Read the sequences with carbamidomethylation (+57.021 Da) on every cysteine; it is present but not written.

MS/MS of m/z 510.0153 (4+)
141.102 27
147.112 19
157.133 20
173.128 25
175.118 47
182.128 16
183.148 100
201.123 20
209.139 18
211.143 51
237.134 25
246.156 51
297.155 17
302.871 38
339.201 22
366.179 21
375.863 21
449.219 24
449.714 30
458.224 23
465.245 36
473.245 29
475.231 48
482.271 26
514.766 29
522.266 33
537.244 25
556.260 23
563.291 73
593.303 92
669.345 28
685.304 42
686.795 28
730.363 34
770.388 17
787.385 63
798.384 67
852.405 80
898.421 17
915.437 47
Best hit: IPLSQ(+0.98)EEIPLQGHAFEAR with an M+1 precursor
Conf.: highly likely
Close rivals: none close
Intensity explained: 69%
What each peak is: y1 +R at 175.118 | y2 +A at 246.156 | y4 +FE at 522.266 | y5 +A at 593.303 | y5²⁺ at 297.155 | y6 +H at 730.363 | y7 +G at 787.385 | y8 +Q at 915.437 | y8²⁺ at 458.224 | y9²⁺ +L at 514.766 | y10²⁺ +P at 563.291 | y10³⁺ at 375.863 | b2 +IP at 211.143 | b6 at 669.345 | b7 +E at 798.384 | y8-NH3 at 898.421 | y8-H2O²⁺ at 449.219 | y8-NH3²⁺ at 449.714 | a2 at 183.148 | a7 at 770.388 | internal-LS-CO at 173.128 | internal-LS at 201.123 | internal-PLQ at 339.201 | internal-PLSQ(+0.98)E at 556.260 | internal-PLSQ(+0.98)EE at 685.304

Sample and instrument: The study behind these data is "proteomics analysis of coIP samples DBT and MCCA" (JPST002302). Sample organism: Mus musculus. Sample details: genotype: wild type; treatment: anti-MCCA antibody pull-down. Digestion of the proteins employed trypsin. How were the spectra acquired? On Q Exactive, using HCD.